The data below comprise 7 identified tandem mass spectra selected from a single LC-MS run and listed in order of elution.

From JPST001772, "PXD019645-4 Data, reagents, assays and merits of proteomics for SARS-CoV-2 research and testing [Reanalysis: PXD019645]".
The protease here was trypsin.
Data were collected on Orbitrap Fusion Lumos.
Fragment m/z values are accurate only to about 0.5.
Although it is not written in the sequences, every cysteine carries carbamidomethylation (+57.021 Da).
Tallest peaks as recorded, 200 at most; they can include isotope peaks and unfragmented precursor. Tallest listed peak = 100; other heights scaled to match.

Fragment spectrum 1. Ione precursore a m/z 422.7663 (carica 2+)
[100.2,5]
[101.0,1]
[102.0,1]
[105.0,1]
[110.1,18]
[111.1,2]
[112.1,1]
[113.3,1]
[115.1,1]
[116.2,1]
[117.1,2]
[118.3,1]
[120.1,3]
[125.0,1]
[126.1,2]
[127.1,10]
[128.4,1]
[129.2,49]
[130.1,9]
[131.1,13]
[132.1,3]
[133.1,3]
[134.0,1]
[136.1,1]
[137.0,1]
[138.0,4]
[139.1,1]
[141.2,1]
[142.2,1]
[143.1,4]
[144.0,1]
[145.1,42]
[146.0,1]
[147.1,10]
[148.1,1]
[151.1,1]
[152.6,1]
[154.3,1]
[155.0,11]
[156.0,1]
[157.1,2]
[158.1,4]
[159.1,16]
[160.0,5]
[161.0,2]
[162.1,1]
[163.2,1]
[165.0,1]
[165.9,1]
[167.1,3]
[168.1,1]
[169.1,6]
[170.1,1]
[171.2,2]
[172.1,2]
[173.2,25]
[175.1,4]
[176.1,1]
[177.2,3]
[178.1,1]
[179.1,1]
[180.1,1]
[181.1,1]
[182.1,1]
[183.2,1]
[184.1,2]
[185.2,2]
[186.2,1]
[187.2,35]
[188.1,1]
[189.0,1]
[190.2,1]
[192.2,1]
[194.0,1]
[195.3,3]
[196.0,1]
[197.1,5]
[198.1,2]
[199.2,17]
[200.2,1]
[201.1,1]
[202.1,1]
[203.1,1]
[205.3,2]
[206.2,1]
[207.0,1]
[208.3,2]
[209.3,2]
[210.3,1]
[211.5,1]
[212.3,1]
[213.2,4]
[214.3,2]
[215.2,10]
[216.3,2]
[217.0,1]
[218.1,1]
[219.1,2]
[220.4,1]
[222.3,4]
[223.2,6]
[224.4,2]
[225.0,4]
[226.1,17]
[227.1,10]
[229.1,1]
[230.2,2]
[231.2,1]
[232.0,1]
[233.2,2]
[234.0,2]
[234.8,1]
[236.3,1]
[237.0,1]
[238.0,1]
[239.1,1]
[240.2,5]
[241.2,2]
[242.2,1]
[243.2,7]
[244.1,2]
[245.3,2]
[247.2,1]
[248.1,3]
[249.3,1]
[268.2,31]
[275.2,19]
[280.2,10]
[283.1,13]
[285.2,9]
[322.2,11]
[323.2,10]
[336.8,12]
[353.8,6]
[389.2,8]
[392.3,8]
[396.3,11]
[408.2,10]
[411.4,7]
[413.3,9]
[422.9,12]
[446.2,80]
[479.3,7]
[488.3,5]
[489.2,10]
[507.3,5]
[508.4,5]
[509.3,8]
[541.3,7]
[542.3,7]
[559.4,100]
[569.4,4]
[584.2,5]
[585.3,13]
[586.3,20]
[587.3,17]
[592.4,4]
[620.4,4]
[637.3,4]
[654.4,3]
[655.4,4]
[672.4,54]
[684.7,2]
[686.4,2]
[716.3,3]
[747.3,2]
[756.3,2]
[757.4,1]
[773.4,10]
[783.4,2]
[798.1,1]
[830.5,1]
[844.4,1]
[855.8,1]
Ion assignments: 559.4 (y5), 446.2 (y4), 672.4 (y6), 129.2 (y1-H2O), 145.1 (a2), 268.2 (b3-H2O), 173.2 (b2), 275.2 (y2), 336.8 (y6++), 155.0 (b2-H2O), 773.4 (y7), 147.1 (y1), 280.2 (y5++), 389.2 (y3), 655.4 (y6-NH3), 654.4 (y6-H2O)
Proposed sequence: ATLLGNKK - very strong, 99%
Calculated monoisotopic mass: 843.5178 Da
Backbone bonds with an ion: 7 of 7
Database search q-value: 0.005
Order not fixed by the main ion series: none

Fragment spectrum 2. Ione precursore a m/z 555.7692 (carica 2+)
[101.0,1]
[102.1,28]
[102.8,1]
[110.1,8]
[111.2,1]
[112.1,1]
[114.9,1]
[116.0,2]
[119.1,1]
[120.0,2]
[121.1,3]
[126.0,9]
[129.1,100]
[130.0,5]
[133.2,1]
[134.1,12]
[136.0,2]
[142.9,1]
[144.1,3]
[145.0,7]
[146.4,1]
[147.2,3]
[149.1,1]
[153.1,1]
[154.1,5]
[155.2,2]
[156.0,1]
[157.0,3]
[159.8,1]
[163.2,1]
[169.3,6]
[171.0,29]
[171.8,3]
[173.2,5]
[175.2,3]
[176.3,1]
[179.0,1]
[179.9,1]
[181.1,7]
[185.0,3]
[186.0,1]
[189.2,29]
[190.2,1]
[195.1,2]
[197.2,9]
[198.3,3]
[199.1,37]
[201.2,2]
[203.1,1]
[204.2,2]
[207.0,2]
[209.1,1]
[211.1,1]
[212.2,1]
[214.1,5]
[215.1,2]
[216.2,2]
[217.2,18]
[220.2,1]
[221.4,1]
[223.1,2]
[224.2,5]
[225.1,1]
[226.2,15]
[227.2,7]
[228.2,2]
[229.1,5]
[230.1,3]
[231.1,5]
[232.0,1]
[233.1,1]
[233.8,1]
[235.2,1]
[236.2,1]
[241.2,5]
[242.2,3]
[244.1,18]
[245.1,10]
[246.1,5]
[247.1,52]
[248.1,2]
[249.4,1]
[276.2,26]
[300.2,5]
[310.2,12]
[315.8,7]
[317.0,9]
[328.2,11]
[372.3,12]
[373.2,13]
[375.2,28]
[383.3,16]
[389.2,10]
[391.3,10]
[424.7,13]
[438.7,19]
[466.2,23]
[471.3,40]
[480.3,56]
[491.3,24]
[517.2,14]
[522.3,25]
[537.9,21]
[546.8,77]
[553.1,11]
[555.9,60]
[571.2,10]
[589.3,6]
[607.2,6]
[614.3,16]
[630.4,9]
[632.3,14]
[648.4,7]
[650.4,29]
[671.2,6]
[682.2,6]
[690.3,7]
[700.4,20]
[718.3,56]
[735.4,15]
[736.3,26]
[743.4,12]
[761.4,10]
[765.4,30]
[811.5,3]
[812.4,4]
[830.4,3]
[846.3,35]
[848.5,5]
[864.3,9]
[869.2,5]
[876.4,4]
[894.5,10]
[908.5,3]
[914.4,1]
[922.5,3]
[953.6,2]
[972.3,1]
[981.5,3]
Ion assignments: 546.8 (p-H2O++), 718.3 (b6-H2O), 247.1 (y2), 199.1 (b2-H2O), 846.3 (b7-H2O), 765.4 (y6), 189.2 (a2), 650.4 (y5), 102.1 (a1), 375.2 (y3), 736.3 (b6), 522.3 (y4), 491.3 (y8++), 217.2 (b2), 383.3 (y6++), 134.1 (y1), 328.2 (b3-H2O), 571.2 (b5-H2O), 894.5 (y7), 864.3 (b7), 589.3 (b5), 229.1 (y2-H2O), 876.4 (y7-H2O), 981.5 (y8), 116.0 (y1-H2O)
Proposed sequence: ESEDKFKLD - very strong, 99%
Calculated monoisotopic mass: 1109.5241 Da
Backbone bonds with an ion: 8 of 8
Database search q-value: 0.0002
Order not fixed by the main ion series: none

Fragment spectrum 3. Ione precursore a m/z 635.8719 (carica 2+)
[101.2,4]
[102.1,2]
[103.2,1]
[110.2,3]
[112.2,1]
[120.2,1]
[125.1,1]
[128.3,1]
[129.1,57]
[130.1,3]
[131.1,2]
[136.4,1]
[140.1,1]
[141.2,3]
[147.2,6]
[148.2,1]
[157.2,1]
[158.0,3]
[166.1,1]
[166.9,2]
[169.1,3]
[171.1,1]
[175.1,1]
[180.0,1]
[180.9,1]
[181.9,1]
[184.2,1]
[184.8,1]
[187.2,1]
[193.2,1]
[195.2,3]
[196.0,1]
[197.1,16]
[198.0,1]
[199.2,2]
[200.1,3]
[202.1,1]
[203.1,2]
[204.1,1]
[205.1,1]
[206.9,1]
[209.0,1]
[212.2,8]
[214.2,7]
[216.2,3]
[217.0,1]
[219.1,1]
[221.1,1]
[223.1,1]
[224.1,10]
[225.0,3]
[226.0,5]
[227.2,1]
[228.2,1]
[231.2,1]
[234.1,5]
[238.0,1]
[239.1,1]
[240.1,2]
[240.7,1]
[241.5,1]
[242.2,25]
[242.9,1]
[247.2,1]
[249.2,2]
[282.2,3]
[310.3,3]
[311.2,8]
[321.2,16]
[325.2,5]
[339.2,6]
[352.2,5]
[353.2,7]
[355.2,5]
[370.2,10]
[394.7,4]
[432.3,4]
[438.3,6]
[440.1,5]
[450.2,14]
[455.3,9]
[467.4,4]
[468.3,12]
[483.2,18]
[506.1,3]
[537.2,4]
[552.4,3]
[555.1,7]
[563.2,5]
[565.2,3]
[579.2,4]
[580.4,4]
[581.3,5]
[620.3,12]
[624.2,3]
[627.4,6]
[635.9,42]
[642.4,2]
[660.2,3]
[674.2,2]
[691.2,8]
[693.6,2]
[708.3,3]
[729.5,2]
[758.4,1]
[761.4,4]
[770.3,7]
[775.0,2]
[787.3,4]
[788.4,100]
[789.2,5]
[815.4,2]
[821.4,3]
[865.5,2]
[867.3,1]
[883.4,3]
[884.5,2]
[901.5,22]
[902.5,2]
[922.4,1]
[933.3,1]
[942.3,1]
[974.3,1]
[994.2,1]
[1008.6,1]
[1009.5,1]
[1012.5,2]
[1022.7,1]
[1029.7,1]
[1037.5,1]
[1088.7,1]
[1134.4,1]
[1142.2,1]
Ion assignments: 788.4 (y8), 129.1 (y1-H2O), 242.2 (b2), 901.5 (y9), 483.2 (b4), 321.2 (y3), 450.2 (y4), 620.3 (y6), 370.2 (b3), 224.1 (b2-H2O), 455.3 (a4), 311.2 (y6++), 353.2 (b3-NH3), 770.3 (y8-H2O), 214.2 (a2), 147.2 (y1), 352.2 (b3-H2O), 789.2 (y8 isotope), 234.1 (y2), 432.3 (y4-H2O), 580.4 (b5), 101.2 (a1), 394.7 (y8++), 883.4 (y9-H2O), 216.2 (y2-H2O), 552.4 (a5), 821.4 (b8), 902.5 (y9 isotope), 884.5 (y9-H2O isotope)
Proposed sequence: KLQLPAGLESSK - very strong, 99%
Calculated monoisotopic mass: 1269.7293 Da
Backbone bonds with an ion: 9 of 11
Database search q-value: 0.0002
Order not fixed by the main ion series: K1-L2, G7-L8

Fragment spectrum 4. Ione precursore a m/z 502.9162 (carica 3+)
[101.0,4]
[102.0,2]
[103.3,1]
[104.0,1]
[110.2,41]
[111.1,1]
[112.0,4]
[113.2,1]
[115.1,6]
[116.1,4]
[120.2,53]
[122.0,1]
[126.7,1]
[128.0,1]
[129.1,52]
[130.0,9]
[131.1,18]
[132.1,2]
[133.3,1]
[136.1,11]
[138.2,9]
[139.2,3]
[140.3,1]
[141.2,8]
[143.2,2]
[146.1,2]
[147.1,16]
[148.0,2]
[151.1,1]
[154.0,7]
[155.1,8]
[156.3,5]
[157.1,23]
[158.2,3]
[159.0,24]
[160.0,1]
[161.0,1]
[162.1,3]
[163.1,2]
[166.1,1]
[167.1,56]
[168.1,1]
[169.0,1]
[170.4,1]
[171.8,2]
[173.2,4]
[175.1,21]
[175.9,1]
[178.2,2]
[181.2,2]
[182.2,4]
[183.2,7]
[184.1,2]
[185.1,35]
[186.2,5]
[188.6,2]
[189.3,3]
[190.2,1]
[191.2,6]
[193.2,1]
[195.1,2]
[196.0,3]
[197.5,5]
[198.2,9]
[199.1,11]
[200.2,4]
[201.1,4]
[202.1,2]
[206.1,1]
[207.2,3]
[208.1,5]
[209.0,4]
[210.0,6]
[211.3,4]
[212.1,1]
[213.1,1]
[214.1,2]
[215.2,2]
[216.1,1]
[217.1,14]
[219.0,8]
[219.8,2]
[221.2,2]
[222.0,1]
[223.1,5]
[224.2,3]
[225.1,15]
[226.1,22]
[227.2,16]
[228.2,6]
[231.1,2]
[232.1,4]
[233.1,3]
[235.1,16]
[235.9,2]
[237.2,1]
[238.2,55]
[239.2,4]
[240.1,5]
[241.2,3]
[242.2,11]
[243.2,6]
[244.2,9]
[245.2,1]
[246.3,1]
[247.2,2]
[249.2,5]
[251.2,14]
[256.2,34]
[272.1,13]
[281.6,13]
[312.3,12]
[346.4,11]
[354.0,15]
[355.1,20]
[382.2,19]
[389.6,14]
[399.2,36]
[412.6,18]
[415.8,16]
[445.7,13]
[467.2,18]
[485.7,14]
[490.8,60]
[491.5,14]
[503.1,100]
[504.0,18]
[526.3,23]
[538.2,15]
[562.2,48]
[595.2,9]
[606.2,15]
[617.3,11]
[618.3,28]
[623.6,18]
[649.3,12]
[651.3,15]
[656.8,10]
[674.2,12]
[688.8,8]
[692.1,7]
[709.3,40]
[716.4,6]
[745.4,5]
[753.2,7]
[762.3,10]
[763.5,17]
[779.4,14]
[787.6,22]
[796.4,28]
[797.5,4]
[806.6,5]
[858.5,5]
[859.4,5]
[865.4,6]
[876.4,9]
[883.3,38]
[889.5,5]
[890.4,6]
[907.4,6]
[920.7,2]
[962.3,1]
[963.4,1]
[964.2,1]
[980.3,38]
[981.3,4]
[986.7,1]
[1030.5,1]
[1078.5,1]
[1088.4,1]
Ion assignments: 490.8 (y8++), 120.2 (imm(F)), 562.2 (y4), 110.2 (imm(H)), 709.3 (y5), 980.3 (y8), 883.3 (y7), 399.2 (y3), 618.3 (y11++), 796.4 (y6), 159.0 (b2), 157.1 (y1-H2O), 526.3 (y9++), 175.1 (y1), 355.1 (y5++), 131.1 (a2), 412.6 (y11+++), 779.4 (y6-NH3), 272.1 (b3), 281.6 (y4++), 312.3 (y2), 136.1 (imm(Y)), 244.2 (a3), 797.5 (y6 isotope), 981.3 (y8 isotope), 963.4 (y8-NH3)
Proposed sequence: TGIPSAPSSFYSHR - very strong, 99%
Calculated monoisotopic mass: 1505.7263 Da
Backbone bonds with an ion: 11 of 13
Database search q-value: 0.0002
Order not fixed by the main ion series: T1-G2, P4-S5

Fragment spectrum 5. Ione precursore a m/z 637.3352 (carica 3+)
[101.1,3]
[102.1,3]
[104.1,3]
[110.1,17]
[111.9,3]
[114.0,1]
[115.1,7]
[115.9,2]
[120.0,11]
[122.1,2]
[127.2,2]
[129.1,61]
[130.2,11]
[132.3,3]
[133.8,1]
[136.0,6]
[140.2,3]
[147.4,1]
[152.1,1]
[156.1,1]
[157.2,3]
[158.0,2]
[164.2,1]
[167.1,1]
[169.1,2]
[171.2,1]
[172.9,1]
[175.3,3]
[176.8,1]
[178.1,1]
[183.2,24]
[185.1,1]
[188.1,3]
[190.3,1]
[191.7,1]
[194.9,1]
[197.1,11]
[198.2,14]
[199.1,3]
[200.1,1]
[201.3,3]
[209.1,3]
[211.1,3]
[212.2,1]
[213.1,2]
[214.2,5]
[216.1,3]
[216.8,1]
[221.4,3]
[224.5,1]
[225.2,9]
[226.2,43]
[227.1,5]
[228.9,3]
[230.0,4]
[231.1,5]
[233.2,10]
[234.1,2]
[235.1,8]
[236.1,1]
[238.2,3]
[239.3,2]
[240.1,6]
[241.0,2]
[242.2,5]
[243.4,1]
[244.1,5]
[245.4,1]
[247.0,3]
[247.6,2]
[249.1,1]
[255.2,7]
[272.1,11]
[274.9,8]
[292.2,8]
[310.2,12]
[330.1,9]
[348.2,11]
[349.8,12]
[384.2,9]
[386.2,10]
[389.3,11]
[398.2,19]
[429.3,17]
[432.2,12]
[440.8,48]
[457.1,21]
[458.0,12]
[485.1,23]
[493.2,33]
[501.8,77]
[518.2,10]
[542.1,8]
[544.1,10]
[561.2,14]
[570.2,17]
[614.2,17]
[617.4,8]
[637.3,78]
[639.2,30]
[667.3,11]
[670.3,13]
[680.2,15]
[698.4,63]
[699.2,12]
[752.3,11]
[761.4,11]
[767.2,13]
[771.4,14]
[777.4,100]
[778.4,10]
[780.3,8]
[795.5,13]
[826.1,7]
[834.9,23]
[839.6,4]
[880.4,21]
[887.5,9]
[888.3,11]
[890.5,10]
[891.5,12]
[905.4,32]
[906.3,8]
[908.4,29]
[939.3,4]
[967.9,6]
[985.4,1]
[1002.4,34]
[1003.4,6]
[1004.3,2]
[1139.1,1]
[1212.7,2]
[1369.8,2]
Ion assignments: 777.4 (y6), 501.8 (y8++), 698.4 (b6), 1002.4 (y8), 905.4 (y7), 908.4 (b8), 834.9 (y14++), 485.1 (y4), 398.2 (b7++), 614.2 (y5), 110.1 (imm(H)), 429.3 (b4-NH3), 561.2 (b5), 670.3 (a6), 795.5 (b7), 699.2 (b6 isotope), 891.5 (y15++), 349.8 (b6++), 752.3 (y13-H2O++), 761.4 (y13++), 272.1 (y2), 120.0 (imm(F)), 386.2 (y3), 544.1 (b5-NH3), 887.5 (y7-H2O), 225.2 (b2-NH3), 906.3 (y7 isotope), 255.2 (y2-NH3), 1003.4 (y8 isotope), 136.0 (imm(Y)), 242.2 (b2), 214.2 (a2), 101.1 (a1)
Proposed sequence: KIFGDHPIPQYEVNPR - very strong, 99%
Calculated monoisotopic mass: 1908.9846 Da
Backbone bonds with an ion: 13 of 15
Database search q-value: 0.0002
Order not fixed by the main ion series: G4-D5, P15-R16

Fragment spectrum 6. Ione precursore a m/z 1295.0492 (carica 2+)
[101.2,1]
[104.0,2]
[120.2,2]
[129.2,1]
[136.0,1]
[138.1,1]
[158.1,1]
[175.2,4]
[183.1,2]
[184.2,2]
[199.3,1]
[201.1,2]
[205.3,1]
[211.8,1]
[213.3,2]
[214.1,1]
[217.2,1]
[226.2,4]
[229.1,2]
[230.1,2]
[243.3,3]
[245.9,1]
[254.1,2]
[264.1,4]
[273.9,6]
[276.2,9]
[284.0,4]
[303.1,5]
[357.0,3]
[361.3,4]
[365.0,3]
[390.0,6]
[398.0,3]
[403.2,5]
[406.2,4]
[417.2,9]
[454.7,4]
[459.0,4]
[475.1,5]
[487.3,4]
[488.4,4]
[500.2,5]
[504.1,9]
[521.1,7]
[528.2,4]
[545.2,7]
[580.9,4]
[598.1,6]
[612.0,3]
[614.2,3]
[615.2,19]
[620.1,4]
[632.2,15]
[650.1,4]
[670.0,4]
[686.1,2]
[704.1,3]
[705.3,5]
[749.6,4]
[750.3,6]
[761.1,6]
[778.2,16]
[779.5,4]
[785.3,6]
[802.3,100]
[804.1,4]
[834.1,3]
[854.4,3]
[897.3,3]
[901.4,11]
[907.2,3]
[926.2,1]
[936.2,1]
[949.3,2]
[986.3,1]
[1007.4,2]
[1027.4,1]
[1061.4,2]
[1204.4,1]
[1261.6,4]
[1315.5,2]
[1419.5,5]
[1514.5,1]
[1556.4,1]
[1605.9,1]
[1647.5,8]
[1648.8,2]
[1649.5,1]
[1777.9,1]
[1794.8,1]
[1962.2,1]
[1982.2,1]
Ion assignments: 802.3 (y7), 615.2 (b5-NH3), 778.2 (b6-NH3), 632.2 (b5), 901.4 (y8), 417.2 (y3), 276.2 (b2), 504.1 (b4), 1647.5 (y15), 545.2 (y5), 785.3 (y7-NH3), 390.0 (b3), 705.3 (y6), 1419.5 (y13), 303.1 (y2), 175.2 (y1), 528.2 (y5-NH3), 1261.6 (y11), 614.2 (b5-H2O), 1315.5 (y12-NH3), 1061.4 (y9), 136.0 (imm(Y))
Proposed sequence: CDNNQYFDISALSCVPCGANQR - very strong, 99%
Calculated monoisotopic mass: 2588.0842 Da
Backbone bonds with an ion: 15 of 21
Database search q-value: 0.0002
Order not fixed by the main ion series: C1-D2, Y6-F7, D8-I9, S10-A11, L12-S13, G18-A19

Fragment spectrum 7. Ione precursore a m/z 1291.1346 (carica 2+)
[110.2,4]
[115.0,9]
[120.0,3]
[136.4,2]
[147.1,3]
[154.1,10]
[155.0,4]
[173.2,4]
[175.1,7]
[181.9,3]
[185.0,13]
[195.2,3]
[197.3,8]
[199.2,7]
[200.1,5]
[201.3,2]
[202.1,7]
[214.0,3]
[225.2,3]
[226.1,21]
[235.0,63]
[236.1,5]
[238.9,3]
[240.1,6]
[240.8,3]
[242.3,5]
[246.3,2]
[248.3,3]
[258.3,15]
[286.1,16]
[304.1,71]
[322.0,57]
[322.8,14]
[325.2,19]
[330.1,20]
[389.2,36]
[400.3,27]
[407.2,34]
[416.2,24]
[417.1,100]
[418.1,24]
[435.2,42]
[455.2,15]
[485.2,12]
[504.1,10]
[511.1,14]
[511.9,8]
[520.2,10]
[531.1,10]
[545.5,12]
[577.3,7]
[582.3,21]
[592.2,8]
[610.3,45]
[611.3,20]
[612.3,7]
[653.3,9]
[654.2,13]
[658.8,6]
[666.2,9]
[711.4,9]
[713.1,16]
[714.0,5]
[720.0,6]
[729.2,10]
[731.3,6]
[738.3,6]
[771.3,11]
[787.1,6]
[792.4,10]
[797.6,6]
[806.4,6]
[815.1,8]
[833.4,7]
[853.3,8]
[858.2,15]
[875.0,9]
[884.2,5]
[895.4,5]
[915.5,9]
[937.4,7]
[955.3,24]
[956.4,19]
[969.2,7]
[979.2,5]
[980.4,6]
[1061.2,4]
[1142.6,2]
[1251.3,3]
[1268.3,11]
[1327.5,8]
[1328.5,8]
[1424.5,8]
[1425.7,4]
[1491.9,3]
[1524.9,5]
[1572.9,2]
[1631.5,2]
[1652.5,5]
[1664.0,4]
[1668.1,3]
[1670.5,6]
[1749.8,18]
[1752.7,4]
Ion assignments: 417.1 (b4-H2O), 304.1 (b3-H2O), 235.0 (b2), 322.0 (b3), 435.2 (b4), 407.2 (a4), 955.3 (y9), 418.1 (b4-H2O isotope), 416.2 (y4), 713.1 (y13++), 286.1 (y3-NH3), 858.2 (y8), 545.5 (y5), 771.3 (y7), 520.2 (a5), 875.0 (y16++), 1328.5 (y12 isotope), 1424.5 (y13), 1327.5 (y12), 833.4 (b8), 175.1 (y1), 937.4 (y9-H2O), 1425.7 (y13 isotope)
Proposed sequence: SM[Oxidation]SLIPTSPQVPGEWPSPEELGAR - very strong, 99%
Calculated monoisotopic mass: 2580.2530 Da
Backbone bonds with an ion: 12 of 23
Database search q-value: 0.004
Order not fixed by the main ion series: S1-M2, I5-S8, P9-V11, G13-W15, P18-E19, L21-A23